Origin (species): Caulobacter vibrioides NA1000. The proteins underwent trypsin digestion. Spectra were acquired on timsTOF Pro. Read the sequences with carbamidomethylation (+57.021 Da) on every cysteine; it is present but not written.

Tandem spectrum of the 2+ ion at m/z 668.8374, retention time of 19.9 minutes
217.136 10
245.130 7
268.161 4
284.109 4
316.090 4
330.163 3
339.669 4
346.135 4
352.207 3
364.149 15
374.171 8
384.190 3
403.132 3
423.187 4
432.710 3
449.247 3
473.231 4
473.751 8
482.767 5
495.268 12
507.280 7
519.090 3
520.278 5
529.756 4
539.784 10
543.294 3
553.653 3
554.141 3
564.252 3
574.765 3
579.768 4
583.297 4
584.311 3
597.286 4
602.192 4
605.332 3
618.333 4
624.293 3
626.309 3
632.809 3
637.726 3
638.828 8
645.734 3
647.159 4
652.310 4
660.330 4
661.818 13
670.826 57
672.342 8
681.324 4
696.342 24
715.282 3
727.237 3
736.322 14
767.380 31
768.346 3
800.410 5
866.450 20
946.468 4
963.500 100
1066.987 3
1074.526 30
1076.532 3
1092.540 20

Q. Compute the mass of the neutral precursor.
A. Take the m/z, subtract 1.00728, multiply what remains by 2, and you get 1335.660 Da.

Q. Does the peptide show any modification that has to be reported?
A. None to report.

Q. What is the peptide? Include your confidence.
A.
#1 MLEPVANSPHGGK: 99%

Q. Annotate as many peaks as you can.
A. 495.268 is y5 | 696.342 is y7 | 767.380 is y8 | 384.190 is y8 2+ | 866.450 is y9 | 963.500 is y10 | 1092.540 is y11 | 245.130 is b2 | 374.171 is b3 | 1076.532 is b10 | 339.669 is y7-H2O 2+ | 946.468 is y10-NH3 | 1074.526 is y11-H2O | 529.756 is b10-H2O 2+ | 217.136 is a2 | 660.330 is p-NH3 2+

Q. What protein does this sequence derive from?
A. MA superfamily peptidase (CCNA_01121, A0A0H3C5N3), residues 471 to 483.

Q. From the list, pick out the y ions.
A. y5, y7, y8, y9, y10 and y11.